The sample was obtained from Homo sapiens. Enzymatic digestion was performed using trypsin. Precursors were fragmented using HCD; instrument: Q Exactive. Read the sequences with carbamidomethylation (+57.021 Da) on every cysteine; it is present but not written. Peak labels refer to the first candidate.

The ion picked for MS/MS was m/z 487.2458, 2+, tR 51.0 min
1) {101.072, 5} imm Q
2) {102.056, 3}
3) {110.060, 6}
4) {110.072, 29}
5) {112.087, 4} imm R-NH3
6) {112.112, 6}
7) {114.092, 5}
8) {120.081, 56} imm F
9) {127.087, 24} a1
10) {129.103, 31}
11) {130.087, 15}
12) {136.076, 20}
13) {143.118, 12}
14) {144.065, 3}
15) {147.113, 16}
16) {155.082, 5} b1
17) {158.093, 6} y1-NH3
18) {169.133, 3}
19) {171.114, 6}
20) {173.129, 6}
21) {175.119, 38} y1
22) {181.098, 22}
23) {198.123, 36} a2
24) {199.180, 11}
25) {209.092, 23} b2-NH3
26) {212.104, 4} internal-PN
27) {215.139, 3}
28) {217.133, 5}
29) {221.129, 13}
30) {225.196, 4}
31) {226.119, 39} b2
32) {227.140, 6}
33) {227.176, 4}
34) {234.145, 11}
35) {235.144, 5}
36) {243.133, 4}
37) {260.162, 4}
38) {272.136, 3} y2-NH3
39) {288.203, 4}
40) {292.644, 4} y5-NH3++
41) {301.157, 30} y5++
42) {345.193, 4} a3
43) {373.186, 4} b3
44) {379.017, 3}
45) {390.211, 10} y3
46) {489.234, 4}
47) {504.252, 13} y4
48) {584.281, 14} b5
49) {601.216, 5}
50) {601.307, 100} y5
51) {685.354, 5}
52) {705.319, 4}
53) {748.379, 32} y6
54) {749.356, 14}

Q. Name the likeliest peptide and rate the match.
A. [+26.0157]-QAFPNTNR (fairly confident, 90%)